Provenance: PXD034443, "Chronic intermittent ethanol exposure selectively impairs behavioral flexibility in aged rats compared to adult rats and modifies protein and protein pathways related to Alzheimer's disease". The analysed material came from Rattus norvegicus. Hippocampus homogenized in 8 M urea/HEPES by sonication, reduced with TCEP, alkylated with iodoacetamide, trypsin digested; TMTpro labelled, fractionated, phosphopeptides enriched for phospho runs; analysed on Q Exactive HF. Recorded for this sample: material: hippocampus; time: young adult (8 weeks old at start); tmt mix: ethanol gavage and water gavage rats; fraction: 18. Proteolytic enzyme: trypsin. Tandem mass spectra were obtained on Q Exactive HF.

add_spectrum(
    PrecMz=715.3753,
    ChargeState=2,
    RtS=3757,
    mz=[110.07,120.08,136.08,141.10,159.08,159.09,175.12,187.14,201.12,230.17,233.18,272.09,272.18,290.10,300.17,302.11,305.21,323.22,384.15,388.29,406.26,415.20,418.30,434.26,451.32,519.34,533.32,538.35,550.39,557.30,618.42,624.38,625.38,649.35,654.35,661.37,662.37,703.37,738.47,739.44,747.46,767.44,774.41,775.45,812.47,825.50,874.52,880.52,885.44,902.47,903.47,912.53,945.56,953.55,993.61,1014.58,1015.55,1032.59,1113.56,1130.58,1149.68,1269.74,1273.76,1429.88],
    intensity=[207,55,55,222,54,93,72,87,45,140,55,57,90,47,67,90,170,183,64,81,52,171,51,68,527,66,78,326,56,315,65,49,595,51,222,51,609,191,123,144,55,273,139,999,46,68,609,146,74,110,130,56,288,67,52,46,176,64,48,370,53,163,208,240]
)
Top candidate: IWDLQAGTEQLR (confident)
Calculated monoisotopic mass: 1428.7361 Da
Bond coverage: 7 of 11
Precursor neutral mass: 1428.736 Da
Residues the ladder does not order: I1-W2, G7-T8, E9-L11
Fragment matches:
175.12: y1 +R
703.37: y6
774.41: y7 +A
902.47: y8 +Q
1015.55: y9 +L
1130.58: y10 +D
300.17: b2 +IW
415.20: b3 +D
885.44: b8
272.18: a2
159.09: W immonium